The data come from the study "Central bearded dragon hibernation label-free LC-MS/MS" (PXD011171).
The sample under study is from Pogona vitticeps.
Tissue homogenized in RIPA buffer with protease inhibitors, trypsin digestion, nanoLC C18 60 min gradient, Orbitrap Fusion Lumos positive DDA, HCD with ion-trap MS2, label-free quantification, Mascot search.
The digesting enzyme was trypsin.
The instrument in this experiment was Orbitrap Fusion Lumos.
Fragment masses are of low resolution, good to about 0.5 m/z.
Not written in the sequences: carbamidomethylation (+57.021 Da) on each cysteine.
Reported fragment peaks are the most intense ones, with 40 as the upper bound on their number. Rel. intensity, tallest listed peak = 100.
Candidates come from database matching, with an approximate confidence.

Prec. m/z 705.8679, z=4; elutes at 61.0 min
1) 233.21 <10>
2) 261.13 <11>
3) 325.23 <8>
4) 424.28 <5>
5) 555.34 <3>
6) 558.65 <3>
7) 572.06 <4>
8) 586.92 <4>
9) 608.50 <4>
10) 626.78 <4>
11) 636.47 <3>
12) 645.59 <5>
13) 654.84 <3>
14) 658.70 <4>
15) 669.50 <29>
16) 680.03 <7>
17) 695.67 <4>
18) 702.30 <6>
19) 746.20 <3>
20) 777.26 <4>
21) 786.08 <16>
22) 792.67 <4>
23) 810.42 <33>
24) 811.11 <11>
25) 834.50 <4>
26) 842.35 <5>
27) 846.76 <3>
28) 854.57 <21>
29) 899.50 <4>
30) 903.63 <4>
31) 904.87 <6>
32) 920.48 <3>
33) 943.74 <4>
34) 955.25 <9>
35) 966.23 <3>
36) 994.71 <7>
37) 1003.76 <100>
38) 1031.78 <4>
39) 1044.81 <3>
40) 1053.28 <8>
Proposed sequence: LFMPNLVPPKIPDGERVDFDDIHR
Estimated confidence: 90%
Modified residues: none
Molecular formula: C128H198N34O36S
Mass error: -0.1 ppm
Intensity explained: 68%
Bonds covered: 9 of 23
From protein: Troponin T, cardiac muscle isoform X2 (TNNT2, A0ABM5G6F5)
Protein positions: 96-119
Species: Pogona vitticeps
Precursor neutral mass: 2819.442 Da
Peak annotations: 586.92 is y9++ | 680.03 is y11++ | 786.08 is y13++ | 842.35 is y14++ | 955.25 is y16++ | 1003.76 is y17++ | 669.50 is y17+++ | 1053.28 is y18++ | 810.42 is y21+++ | 854.57 is y22+++ | 261.13 is b2 | 233.21 is a2